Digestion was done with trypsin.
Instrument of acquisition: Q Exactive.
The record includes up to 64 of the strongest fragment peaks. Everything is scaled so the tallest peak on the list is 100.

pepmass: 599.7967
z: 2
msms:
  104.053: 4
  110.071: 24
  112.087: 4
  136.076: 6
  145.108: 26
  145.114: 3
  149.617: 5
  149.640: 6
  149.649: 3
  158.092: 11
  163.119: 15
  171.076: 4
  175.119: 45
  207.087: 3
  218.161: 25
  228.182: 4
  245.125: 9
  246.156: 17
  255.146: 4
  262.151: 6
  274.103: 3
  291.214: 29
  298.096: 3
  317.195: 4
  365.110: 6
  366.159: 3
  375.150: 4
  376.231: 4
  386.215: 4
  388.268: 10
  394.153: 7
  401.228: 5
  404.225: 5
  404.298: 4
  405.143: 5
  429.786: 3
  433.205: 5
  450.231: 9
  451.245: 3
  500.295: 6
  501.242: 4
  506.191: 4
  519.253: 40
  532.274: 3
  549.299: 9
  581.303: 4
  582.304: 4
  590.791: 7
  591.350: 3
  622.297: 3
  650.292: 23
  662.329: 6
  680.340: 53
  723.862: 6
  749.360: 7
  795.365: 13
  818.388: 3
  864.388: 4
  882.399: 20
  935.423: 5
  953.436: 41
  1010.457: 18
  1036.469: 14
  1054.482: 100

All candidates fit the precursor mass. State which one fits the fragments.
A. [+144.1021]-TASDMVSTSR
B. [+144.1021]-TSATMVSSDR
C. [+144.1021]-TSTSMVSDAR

A; [+144.1021]-TASDMVSTSR.

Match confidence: 0.99
Labelled peaks: y1 (175.119); y2 (262.151); y4 (450.231); y5 (549.299); y6 (680.340); y7 (795.365); y8 (882.399); y9 (953.436); b1 (246.156); b2 (317.195); b3 (404.225); b4 (519.253); b5 (650.292); b6 (749.360); y1-NH3 (158.092); y2-NH3 (245.125); y4-NH3 (433.205); y5-NH3 (532.274); y6-H2O (662.329); y8-H2O (864.388); y9-H2O (935.423); b3-H2O (386.215); b4-H2O (501.242); b7-H2O (818.388); a1 (218.161); a3 (376.231); a5 (622.297); prec-H2O²⁺ (590.791); int ASD (274.103); int ASDM (405.143); imm(M) (104.053); imm(R-NH3) (112.087); whole tag (145.108)